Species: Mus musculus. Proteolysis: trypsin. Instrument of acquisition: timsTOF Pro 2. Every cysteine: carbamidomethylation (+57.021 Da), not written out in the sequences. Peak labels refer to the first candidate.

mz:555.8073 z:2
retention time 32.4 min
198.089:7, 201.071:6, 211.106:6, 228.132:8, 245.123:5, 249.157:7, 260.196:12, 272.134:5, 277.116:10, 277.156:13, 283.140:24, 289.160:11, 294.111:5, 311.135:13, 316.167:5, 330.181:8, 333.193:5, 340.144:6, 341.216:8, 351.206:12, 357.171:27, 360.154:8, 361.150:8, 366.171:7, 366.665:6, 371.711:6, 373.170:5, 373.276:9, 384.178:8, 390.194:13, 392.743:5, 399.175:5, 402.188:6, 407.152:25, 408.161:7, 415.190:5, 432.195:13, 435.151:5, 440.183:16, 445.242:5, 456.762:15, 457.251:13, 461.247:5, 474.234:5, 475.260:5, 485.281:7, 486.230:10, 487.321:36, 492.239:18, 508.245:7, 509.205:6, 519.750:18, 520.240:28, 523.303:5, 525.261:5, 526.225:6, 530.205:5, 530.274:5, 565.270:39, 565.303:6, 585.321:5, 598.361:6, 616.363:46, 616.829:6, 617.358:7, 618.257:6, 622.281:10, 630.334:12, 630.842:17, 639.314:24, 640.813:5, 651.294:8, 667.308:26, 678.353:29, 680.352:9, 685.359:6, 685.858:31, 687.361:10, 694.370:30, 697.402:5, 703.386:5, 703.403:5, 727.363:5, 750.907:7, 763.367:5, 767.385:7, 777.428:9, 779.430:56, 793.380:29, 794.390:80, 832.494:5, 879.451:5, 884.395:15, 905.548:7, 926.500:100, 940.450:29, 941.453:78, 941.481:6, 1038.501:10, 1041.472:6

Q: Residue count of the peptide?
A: 9 amino acid residues.

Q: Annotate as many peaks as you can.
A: 260.196 -> y2 +IK, 373.276 -> y3 +I, 487.321 -> y4 +N, 616.363 -> y5 +E, 779.430 -> y6 +Y, 926.500 -> y7 +F, 598.361 -> y5-H2O

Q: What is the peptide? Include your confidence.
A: ALFYENIIK
Chance of being right: 99%
Probable co-eluting peptide: APFDLFENR [z=2] - 289.160 -> y2, 316.167 -> b3, 565.270 -> y4, 678.353 -> y5, 793.380 -> y6, 940.450 -> y7